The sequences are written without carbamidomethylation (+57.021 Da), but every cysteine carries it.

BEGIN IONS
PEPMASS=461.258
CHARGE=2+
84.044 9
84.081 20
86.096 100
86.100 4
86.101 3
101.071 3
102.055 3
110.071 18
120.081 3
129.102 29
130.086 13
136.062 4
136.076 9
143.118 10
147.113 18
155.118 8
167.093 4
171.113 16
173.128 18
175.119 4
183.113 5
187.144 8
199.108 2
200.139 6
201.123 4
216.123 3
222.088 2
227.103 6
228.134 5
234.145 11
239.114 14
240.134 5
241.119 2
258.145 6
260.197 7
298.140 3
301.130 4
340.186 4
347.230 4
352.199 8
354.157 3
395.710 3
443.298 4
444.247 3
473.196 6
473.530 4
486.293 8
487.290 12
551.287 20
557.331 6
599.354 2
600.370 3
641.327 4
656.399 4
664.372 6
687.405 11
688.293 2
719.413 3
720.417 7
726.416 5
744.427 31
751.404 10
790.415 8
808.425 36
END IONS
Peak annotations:
- imm K-NH3, 84.08
- imm L/I, 86.10
- y1-H2O, 129.10
- y1-NH3, 130.09
- a2, 143.12
- y1, 147.11
- b2, 171.11
- int. SI-CO, 173.13
- int. SI-H2O, 183.11
- int. SI, 201.12
- b3-H2O, 240.13
- b3, 258.15
- y3, 347.23
- y8-H2O²⁺, 395.71
- y5-CH4SO, 487.29
- y5, 551.29
- y6-CH4SO, 600.37
- y6, 664.37
- y7-CH4SO, 687.41
- y8-CH4SO, 744.43
- y7, 751.40
- y8-H2O, 790.42
- y8, 808.43
Candidate: IGSIGM(ox)TVK, 99%
PTMs: oxidation on M6 | Elemental formula: C39H72N10O13S | Monoisotopic mass: 920.5001 Da | Matched intensity: 64% | Precursor neutral mass: 920.501 Da

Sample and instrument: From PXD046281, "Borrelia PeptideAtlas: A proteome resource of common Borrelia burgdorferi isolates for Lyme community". The biological source of the sample is Borreliella burgdorferi. Recorded for this sample: run type: fraction series; strain: B31-5A4; extract: total proteome, high pH reversed-phase fractionation; fraction: fraction 4.